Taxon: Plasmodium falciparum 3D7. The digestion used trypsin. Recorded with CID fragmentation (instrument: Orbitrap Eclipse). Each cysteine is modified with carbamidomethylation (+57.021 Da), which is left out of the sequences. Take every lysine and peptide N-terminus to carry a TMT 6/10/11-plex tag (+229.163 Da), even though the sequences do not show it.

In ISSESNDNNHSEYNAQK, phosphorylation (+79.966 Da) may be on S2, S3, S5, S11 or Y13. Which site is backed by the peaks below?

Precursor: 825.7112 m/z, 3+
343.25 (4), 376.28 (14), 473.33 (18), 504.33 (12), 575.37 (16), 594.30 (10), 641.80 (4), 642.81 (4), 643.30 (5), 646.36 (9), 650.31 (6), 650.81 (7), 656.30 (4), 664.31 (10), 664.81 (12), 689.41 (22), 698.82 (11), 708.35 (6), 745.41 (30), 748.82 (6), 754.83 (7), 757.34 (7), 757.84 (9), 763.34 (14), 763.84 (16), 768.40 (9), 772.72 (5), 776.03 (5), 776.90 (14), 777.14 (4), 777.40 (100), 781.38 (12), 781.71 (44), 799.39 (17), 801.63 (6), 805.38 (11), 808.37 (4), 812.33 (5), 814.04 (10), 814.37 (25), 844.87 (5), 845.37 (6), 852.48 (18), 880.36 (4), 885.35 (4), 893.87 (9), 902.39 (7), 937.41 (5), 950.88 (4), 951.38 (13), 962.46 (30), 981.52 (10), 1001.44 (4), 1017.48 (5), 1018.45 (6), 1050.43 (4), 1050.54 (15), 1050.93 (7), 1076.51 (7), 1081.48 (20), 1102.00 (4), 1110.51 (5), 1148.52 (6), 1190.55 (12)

With the modification on S11 there is a fit to b12^2 at 812.33, y5 at 852.48 and y6 at 981.52; with it on Y13 there is not. Agreement with b10^2 at 664.31, b7 at 962.46 and b9 at 1190.55 is found for S11 but not for S5. The observation of b10^2 at 664.31, b7 at 962.46 and b9 at 1190.55 is consistent with S11 and inconsistent with S3. ISSESNDNNHS(ph)EYNAQK, with S11 as the site.

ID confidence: 0.99
Fragment annotation:
376.28	y1
504.33	y2
575.37	y3
689.41	y4
852.48	y5
981.52	y6
1148.52	y7
643.30	y8^2
757.34	y10^2
343.25	b1
646.36	b4
962.46	b7
1076.51	b8
1190.55	b9
664.31	b10^2
812.33	b12^2
950.88	b14^2
1050.43	b16^2
1050.54	y7-H3PO4
594.30	y8-H3PO4^2
708.35	y10-H3PO4^2
748.82	y10-NH3^2
698.82	b11-H3PO4^2
763.34	b12-H3PO4^2
844.87	b13-H3PO4^2
885.35	b13-NH3^2
937.41	b15-H3PO4^2
1001.44	b16-H3PO4^2
664.81	b10^2 M+1
757.84	y10^2 M+1
763.84	b12-H3PO4^2 M+1
845.37	b13-H3PO4^2 M+1
1050.93	b16^2 M+1